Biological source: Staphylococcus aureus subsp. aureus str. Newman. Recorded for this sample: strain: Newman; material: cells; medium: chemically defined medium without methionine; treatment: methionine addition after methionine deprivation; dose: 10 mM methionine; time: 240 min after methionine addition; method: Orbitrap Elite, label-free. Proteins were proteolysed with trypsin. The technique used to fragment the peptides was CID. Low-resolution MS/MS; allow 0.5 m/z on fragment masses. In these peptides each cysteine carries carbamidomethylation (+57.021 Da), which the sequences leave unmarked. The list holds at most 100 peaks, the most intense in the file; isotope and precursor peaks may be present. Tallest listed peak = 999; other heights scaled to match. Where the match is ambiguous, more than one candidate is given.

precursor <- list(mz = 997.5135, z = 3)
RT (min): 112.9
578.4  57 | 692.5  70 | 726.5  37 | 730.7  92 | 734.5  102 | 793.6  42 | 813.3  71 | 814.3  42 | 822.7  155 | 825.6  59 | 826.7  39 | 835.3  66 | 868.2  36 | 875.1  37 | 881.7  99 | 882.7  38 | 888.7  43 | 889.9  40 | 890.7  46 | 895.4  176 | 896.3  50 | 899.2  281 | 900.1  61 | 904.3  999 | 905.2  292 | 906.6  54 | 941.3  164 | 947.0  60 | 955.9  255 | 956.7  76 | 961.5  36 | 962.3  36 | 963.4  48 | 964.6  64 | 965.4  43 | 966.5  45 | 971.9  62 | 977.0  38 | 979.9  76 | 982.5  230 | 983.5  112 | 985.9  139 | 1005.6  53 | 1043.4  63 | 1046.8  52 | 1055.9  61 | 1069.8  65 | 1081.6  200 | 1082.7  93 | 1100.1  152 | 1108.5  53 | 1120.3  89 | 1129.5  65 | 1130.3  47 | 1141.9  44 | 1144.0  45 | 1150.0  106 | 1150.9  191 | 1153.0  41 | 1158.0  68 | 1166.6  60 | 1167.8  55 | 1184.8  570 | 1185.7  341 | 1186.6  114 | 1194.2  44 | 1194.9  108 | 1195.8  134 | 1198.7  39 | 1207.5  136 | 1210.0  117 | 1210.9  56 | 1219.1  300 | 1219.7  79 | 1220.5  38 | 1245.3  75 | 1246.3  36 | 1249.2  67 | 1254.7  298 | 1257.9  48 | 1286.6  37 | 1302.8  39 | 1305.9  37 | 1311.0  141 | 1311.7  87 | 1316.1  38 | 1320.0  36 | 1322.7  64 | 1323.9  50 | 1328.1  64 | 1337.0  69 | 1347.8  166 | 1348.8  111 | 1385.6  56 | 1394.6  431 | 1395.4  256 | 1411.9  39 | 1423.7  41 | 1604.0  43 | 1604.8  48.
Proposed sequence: VASILAHTLYDYPSHQLVTFGVTGTN[+0.9840]GK
Match confidence: 0.85
Next best: none of these (prob. 0.15)
Mods: deamidation on N26 | Error: +0.0 ppm | Cleavages seen: 17 of 27 | Source protein: UDP-N-acetylmuramoyl-L-alanyl-D-glutamate--L-lysine ligase (murE, P65479) | Location: 87-114 | Observed mass: 2989.519 Da
Fragment annotation: y_6 = 578.4, b_7 = 692.5, y_14++ = 730.7, y_8 = 734.5, b_8 = 793.6, y_16++ = 822.7, y_9 = 881.7, y_9 isotope = 882.7, b_16++ = 899.2, y_17++ = 904.3, b_9 = 906.6, b_17++ = 955.9, y_18++ = 961.5, y_10 = 982.5, y_10 isotope = 983.5, b_10 = 1069.8, y_11 = 1081.6, y_11 isotope = 1082.7, b_20-H2O++ = 1120.3, y_21++ = 1150.0, b_11 = 1184.8, b_11 isotope = 1185.7, y_12 = 1194.9, b_22++ = 1207.5, b_23++ = 1257.9, y_24++ = 1311.0, y_13 = 1322.7, b_12 = 1347.8, b_12 isotope = 1348.8, b_26++ = 1394.6